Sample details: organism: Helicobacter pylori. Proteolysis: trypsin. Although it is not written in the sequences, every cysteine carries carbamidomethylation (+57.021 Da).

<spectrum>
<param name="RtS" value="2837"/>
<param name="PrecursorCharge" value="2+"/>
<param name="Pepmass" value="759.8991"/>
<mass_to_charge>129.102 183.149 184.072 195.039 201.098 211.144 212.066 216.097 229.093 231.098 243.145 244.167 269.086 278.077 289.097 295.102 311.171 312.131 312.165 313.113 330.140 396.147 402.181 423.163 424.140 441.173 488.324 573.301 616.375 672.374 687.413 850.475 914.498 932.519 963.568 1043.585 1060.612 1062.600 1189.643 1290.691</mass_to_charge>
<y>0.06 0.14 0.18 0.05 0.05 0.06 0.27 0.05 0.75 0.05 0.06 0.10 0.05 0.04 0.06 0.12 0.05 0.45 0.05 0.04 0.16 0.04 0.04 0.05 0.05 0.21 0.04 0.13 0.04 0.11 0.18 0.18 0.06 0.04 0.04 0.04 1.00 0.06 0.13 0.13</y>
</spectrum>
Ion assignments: y4 at 488.324; y5 at 616.375; y6 at 687.413; y7 at 850.475; y8 at 963.568; y9 at 1060.612; y10 at 1189.643; y11 at 1290.691; b2 at 229.093; b3 at 330.140; y1-H2O at 129.102; y9-NH3 at 1043.585; b2-NH3 at 212.066; b3-H2O at 312.131; b3-NH3 at 313.113; b4-H2O at 441.173; a2 at 201.098; int. PI-CO at 183.149; int. PI at 211.144; int. NT at 216.097; int. TE at 231.098; int. NK at 243.145; int. PIYAQ at 573.301; int. PIYAQV at 672.374
Proposed sequence: NNTEPIYAQVNKK - secure, 99%
Modified residues: none
Molecular formula: C66H107N19O22
Cleavages seen: 8 of 12
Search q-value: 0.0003
Precursor neutral mass: 1517.784 Da
Residues whose order the peaks leave open: V10-K13